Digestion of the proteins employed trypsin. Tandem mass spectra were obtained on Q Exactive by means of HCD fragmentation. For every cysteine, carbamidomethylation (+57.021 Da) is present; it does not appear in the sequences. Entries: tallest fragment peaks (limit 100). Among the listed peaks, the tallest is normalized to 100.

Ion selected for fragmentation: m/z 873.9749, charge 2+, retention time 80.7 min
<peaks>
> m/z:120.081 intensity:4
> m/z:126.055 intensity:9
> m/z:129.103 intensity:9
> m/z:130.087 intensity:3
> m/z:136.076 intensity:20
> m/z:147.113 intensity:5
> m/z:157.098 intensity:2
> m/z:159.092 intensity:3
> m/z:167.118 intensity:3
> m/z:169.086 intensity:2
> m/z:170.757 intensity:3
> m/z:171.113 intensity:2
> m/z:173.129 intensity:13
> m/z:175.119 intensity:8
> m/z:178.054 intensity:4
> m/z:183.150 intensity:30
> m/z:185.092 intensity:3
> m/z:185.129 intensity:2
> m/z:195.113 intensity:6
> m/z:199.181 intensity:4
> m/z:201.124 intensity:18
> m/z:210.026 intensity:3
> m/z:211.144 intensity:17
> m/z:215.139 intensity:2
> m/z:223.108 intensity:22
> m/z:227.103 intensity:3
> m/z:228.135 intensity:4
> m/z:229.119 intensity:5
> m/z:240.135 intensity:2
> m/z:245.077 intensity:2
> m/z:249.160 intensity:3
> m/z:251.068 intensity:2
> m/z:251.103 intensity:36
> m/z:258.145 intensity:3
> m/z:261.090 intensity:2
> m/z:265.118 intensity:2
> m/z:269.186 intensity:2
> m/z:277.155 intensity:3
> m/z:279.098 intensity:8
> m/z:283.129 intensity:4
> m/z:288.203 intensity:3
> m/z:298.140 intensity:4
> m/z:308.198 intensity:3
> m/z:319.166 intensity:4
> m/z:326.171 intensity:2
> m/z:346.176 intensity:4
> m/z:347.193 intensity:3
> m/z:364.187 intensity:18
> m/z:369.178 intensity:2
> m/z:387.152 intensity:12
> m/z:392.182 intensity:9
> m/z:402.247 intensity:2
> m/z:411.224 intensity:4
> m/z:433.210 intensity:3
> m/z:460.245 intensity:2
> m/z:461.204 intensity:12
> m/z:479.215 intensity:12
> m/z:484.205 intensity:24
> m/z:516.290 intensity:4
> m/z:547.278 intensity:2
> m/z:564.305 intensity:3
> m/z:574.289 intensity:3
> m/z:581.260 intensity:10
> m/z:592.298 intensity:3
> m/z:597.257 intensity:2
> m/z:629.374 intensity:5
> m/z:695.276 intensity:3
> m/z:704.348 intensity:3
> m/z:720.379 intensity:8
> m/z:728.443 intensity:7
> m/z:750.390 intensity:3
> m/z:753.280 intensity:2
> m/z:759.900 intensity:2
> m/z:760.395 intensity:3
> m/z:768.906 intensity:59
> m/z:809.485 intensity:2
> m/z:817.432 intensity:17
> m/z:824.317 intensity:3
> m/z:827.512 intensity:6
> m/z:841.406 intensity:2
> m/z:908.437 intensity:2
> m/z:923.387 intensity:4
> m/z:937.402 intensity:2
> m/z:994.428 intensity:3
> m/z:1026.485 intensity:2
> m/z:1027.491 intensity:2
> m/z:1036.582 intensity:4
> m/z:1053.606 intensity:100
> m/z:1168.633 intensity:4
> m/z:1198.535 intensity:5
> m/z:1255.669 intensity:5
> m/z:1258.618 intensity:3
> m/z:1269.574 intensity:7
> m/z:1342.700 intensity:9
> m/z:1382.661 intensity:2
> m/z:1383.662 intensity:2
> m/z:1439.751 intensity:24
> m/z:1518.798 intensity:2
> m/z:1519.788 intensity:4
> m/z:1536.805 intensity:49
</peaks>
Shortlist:
1) LPPPSSDPEVVLNLNR: 99%
Mods: none | Molecular formula: C77H127N21O25 | Backbone bonds with an ion: 13 of 15 | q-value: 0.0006 | Order not shown by the fragments: P8-E9, L14-N15
Matched peaks:
* 175.119 = y1
* 402.247 = y3
* 516.290 = y4
* 629.374 = y5
* 728.443 = y6
* 827.512 = y7
* 1053.606 = y9
* 1168.633 = y10
* 1255.669 = y11
* 1342.700 = y12
* 1439.751 = y13
* 720.379 = y13^2+
* 1536.805 = y14
* 768.906 = y14^2+
* 817.432 = y15^2+
* 211.144 = b2
* 308.198 = b3
* 1036.582 = y9-17
* 1518.798 = y14-18
* 1519.788 = y14-17
* 759.900 = y14-18^2+
* 760.395 = y14-17^2+
* 183.150 = a2
* 157.098 = internal PS-28
* 167.118 = internal PP-28
* 185.092 = internal PS
* 195.113 = internal PP
* 201.124 = internal EV-28
* 227.103 = internal PE
* 228.135 = internal LN
* 229.119 = internal EV
* 326.171 = internal PEV
* 369.178 = internal PPSS
* 387.152 = internal PSSD
* 484.205 = internal PPSSD
* 581.260 = internal PPPSSD